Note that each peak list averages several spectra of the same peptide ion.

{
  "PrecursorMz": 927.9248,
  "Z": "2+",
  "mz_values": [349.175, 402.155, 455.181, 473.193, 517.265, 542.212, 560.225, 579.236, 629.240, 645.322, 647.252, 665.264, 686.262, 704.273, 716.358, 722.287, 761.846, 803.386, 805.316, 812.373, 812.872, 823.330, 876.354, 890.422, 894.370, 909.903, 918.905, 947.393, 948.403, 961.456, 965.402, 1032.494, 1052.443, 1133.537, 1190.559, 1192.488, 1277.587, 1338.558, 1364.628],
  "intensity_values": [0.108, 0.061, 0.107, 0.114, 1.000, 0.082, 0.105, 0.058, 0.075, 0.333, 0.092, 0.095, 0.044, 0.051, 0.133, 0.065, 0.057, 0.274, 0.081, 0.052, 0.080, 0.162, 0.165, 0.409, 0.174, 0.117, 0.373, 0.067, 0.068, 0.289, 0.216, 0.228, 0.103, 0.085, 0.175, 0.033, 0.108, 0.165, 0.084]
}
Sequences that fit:
#1 SGSTSASSGTAASSAQPASSR, probability 99%
Modified residues: none; Calculated mass: 1853.8351 Da; Stretches of unproven order: S1-S3, S5-A6, P17-A18, S19-R21
Peak identities:
  349.18 y(3)
  402.16 b(5)-H2O
  473.19 b(6)-H2O
  517.27 y(5)
  560.23 b(7)-H2O
  645.32 y(6)
  647.25 b(8)-H2O
  665.26 b(8)
  704.27 b(9)-H2O
  716.36 y(7)
  722.29 b(9)
  761.85 y(17)(2+)
  803.39 y(8)
  805.32 b(10)-H2O
  812.37 y(18)(2+)
  812.87 y(18)(2+) M+1
  823.33 b(10)
  876.35 b(11)-H2O
  890.42 y(9)
  894.37 b(11)
  918.91 prec-H2O(2+)
  947.39 b(12)-H2O
  948.40 b(12)-H2O M+1
  961.46 y(10)
  965.40 b(12)
  1032.49 y(11)
  1052.44 b(13)
  1133.54 y(12)
  1190.56 y(13)
  1192.49 b(15)-H2O
  1277.59 y(14)
  1338.56 b(16)
  1364.63 y(15)

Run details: In terms of species, the sample is from Zea mays. The experiment used CID for fragmentation.